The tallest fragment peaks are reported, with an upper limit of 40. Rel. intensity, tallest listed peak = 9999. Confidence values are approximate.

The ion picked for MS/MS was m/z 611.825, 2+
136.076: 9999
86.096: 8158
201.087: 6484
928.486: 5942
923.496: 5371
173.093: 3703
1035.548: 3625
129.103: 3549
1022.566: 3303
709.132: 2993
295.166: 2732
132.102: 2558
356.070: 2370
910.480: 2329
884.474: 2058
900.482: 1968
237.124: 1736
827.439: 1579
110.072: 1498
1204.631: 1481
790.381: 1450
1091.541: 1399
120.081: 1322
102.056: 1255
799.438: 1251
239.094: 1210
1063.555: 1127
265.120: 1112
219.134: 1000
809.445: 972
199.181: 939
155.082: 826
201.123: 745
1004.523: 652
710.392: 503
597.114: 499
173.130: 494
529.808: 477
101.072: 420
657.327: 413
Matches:
1. AEVNSRGLTYI, probability 0.99
Molecular formula: C53H87N15O18; Share of listed intensity explained: 66%; Cleavages seen: 6 of 10; Neutral mass: 1221.635 Da; Order not shown by the fragments: A1-E2, N4-R6, G7-L8
Peak assignments:
132.102,y1
295.166,y2
923.496,y8
1022.566,y9
201.087,b2
657.327,b6
827.439,b8
928.486,b9
1091.541,b10
910.480,b9-18
173.093,a2
799.438,a8
1063.555,a10
237.124,int(TY-28)
265.120,int(TY)
86.096,immonium L/I
102.056,immonium E
136.076,immonium Y

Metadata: Species of origin: Homo sapiens. Protease digestion: not performed. These spectra were measured on orbitrap.